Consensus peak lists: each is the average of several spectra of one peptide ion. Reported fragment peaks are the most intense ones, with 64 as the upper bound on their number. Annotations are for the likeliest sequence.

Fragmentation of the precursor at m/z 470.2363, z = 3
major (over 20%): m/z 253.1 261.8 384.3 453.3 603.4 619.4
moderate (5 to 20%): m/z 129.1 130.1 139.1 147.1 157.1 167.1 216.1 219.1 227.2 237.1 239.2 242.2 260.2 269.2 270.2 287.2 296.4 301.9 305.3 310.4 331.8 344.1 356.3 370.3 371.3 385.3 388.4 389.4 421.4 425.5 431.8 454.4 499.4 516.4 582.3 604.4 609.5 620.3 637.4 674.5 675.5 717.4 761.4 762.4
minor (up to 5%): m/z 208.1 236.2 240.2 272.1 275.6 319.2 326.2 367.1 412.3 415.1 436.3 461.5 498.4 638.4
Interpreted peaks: b3 (384.3) | b4-H3PO4 (453.3) | y5 (603.4) | b2-NH3 (253.1) | y6 (674.5) | b2 (270.2) | a1 or y1-H2O (129.1) | b6-H3PO4 (637.4) | y7 (761.4) | y2 (260.2) | y1 (147.1) | y3-NH3 (371.3) | a2 or y2-H2O (242.2) | y3-H2O (370.3) | y3 (388.4) | y5 iso1 (604.4) | y6 iso1 (675.5) | b6-H2O (717.4) | b4-H3PO4 iso1 (454.4) | a3 (356.3) | b4-H3PO4(2+) (227.2) | y4 (516.4) | y7 iso1 (762.4) | b3 iso1 (385.3) | b6-H3PO4(2+) (319.2) | b6-H3PO4 iso1 (638.4)
Potential peptides:
* RLNS(+79.97)PSASQQLK	good
Share of listed intensity explained: 47%
Bond coverage: 9 of 11

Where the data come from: The sample was sourced from Zea mays. Which fragmentation method? HCD. Fragment tolerance: 0.5 m/z.